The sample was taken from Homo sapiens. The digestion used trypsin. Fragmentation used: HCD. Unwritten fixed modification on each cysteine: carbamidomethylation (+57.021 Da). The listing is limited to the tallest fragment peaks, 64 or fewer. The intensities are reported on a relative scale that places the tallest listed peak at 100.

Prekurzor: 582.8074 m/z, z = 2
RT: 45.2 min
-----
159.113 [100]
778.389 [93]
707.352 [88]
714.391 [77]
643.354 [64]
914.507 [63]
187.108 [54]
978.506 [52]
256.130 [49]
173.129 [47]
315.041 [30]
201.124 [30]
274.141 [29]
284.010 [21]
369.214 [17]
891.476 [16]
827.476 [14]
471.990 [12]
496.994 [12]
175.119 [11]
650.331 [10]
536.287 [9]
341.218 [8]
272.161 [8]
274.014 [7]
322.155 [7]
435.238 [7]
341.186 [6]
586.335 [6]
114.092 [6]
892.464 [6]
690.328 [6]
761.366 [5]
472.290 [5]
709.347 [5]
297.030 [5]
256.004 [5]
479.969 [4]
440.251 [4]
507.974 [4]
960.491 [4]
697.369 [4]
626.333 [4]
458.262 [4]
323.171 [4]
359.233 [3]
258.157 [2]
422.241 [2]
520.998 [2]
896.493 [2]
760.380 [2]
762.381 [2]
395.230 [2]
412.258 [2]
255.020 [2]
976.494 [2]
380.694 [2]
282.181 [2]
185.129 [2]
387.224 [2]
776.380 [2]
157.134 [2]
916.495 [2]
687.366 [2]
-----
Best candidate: SVSLAGNTIM(+15.99)R
Confidence: high, 99%
Molecular formula: C47H85N15O17S
Mass error: +2.9 ppm
Intensity explained: 84%
Cleavages seen: 9 of 10
Species: Homo sapiens
Measured neutral mass: 1163.600 Da
Ion assignments:
  157.13 int. LA-28
  159.11 a2
  173.13 int. SL-28
  175.12 y1
  185.13 int. LA
  187.11 b2
  201.12 int. SL
  256.13 b3-18
  258.16 y2-64
  272.16 int. SLA
  274.14 b3
  322.16 y2
  369.21 b4-18
  380.69 y7-18^2
  387.22 b4
  435.24 y3
  440.25 b5-18
  458.26 b5
  472.29 y4-64
  536.29 y4
  586.34 y5-64
  643.35 y6-64
  650.33 y5
  690.33 y6-17
  707.35 y6
  714.39 y7-64
  760.38 y7-18
  761.37 y7-17
  778.39 y7
  827.48 y8-64
  891.48 y8
  914.51 y9-64
  960.49 y9-18
  978.51 y9